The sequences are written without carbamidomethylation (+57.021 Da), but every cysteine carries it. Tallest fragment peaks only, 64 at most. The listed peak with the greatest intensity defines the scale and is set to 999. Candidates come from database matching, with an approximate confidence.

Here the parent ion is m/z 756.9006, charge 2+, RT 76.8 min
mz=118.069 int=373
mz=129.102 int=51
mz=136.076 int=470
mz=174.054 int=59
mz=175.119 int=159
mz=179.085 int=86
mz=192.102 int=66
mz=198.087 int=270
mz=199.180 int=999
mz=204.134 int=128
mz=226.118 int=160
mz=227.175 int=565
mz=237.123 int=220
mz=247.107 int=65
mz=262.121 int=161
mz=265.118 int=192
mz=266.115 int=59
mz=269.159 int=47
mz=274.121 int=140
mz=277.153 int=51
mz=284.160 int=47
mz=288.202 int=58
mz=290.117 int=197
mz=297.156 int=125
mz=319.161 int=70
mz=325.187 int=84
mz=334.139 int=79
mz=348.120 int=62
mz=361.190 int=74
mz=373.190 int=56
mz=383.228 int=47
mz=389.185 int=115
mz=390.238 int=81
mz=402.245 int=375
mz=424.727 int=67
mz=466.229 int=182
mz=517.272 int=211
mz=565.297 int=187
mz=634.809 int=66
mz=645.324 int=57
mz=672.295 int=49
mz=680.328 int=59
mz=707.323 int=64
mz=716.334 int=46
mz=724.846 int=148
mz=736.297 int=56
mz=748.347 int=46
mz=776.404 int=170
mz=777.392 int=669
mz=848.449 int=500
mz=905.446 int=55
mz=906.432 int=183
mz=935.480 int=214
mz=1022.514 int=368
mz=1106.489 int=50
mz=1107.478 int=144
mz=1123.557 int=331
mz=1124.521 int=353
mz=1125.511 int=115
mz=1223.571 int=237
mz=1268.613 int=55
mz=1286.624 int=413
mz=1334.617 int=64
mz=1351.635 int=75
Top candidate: LIYTSSPSVVFDGK
Match probability: 0.99
PTMs: none; Formula: C70H109N15O22; Calculated monoisotopic mass: 1511.7872 Da; Bonds covered: 9 of 13; Protein match: Reticulon-like protein (AXG93_2727s1290, A0A176VCV6); Protein positions: 124-137; Organism: Marchantia polymorpha; Observed mass: 1511.787 Da
Peak annotations: 204.134 is y2; 319.161 is y3; 466.229 is y4; 565.297 is y5; 848.449 is y8; 424.727 is y8^2; 935.480 is y9; 1022.514 is y10; 1123.557 is y11; 1286.624 is y12; 227.175 is b2; 390.238 is b3; 129.102 is y1-H2O; 1268.613 is y12-H2O; 634.809 is y12-H2O^2; 199.180 is a2; 237.123 is int. YT-CO; 247.107 is int. YT-H2O; 265.118 is int. YT; 277.153 is int. IY; 284.160 is int. PSV; 383.228 is int. PSVV; 645.324 is int. PSVVFD; 136.076 is Y immonium

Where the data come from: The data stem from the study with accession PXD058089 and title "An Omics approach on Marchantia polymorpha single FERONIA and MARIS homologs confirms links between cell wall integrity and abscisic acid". The biological source of the sample is Marchantia polymorpha. Experimental condition: run type: fraction series; material: thallus with rhizoids; pooled conditions: Tak-1, Tak-2, Mpfer-1, Mpmri-1; extract: strong cation exchange fractionation; fraction: SCX fraction 7. Digest: trypsin. The instrument was Q Exactive Plus, and the fragmentation method was HCD.